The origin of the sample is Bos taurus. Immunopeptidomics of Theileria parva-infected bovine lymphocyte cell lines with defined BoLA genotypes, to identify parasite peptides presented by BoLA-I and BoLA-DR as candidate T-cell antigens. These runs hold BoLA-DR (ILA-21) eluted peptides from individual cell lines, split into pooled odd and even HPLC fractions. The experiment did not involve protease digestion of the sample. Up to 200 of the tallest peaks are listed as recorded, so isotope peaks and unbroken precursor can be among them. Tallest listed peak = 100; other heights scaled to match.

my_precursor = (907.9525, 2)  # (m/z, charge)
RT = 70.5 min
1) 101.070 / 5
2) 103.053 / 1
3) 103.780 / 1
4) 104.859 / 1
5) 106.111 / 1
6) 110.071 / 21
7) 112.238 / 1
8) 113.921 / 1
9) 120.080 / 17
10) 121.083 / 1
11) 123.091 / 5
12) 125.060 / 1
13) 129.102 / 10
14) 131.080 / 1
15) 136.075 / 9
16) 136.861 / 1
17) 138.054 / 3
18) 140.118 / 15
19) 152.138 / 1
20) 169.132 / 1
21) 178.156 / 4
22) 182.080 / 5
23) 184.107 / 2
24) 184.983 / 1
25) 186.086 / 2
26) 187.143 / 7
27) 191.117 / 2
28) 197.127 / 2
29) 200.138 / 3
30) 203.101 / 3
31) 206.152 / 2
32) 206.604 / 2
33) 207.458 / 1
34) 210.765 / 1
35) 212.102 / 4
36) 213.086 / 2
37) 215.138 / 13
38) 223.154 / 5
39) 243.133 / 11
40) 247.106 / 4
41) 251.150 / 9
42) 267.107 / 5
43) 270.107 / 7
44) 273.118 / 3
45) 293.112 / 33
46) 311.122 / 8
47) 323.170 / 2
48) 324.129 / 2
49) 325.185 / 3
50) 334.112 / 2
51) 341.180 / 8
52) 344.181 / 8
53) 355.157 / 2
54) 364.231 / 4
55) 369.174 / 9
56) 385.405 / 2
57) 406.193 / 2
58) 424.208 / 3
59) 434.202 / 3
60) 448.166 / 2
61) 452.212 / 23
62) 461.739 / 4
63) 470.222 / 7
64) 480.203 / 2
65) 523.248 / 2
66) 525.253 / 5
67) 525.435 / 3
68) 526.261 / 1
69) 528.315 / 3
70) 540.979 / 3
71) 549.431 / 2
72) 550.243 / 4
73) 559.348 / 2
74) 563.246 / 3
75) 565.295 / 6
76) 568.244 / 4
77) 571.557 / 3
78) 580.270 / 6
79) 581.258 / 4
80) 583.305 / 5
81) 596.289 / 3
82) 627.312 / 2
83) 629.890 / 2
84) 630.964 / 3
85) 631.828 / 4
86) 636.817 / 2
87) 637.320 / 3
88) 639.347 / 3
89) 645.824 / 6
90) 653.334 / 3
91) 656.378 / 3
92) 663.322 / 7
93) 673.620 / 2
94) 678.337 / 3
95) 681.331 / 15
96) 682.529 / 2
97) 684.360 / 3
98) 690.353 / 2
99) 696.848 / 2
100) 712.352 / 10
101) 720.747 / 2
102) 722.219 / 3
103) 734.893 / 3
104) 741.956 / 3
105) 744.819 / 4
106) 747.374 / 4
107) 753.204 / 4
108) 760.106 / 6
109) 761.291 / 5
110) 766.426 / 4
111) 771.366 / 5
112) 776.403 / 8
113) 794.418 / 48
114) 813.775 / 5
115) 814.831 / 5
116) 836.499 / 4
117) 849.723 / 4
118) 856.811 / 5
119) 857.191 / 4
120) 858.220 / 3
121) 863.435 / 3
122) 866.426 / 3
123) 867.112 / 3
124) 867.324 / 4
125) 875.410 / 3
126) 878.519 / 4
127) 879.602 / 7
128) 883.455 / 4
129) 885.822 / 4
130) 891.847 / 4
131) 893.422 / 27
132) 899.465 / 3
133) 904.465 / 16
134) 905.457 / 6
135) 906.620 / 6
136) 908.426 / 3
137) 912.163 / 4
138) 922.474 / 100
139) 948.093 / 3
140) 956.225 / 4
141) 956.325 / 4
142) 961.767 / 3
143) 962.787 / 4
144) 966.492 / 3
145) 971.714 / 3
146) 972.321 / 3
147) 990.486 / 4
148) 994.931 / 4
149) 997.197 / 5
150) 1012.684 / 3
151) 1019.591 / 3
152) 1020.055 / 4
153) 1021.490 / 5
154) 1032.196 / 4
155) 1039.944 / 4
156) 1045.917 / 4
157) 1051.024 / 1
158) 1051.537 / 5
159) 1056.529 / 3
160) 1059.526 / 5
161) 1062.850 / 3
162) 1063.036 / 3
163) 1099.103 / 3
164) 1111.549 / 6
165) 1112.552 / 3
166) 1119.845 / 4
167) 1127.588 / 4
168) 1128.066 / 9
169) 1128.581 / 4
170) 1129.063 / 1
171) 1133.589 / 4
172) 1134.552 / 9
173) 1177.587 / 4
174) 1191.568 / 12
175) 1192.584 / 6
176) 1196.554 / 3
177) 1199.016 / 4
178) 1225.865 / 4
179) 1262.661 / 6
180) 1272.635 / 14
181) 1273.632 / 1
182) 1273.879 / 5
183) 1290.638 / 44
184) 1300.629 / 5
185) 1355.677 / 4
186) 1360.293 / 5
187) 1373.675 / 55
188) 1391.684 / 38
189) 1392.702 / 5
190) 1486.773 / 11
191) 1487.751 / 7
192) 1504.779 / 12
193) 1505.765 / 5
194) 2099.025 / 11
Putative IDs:
#1 EHGPFLIQPDGVTLEY (0.99)
PTMs: none
Mass error: +1.0 ppm
Backbone bonds with an ion: 12 of 15
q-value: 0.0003
Assigned peaks: 101.070 immonium Q, 110.071 immonium H, 120.080 immonium F, 121.083 immonium F M+1, 136.075 immonium Y, 182.080 y1, 187.143 internal-TL-CO, 197.127 internal-TL-H2O, 213.086 internal-PD, 215.138 internal-TL, 243.133 internal-LE, 267.107 b2, 270.107 internal-PDG, 293.112 y2-H2O, 311.122 y2, 324.129 b3, 344.181 internal-TLE, 369.174 internal-PDGV, 406.193 y3-H2O, 424.208 y3, 461.739 b8 2+, 470.222 internal-PDGVT, 525.253 y4, 526.261 y4 M+1, 550.243 b5-H2O, 568.244 b5, 583.305 internal-PDGVTL, 596.289 b11 2+, 636.817 b12-H2O 2+, 645.824 b12 2+, 653.334 a6, 663.322 b6-H2O, 681.331 b6, 776.403 b7-H2O, 794.418 b7, 875.410 y8-H2O, 893.422 y8, 904.465 b8-H2O, 922.474 b8, 1134.552 b10, 1191.568 b11, 1272.635 b12-H2O, 1273.632 b12-H2O M+1, 1290.638 b12, 1373.675 b13-H2O, 1391.684 b13, 1486.773 b14-H2O, 1487.751 b14-NH3, 1504.779 b14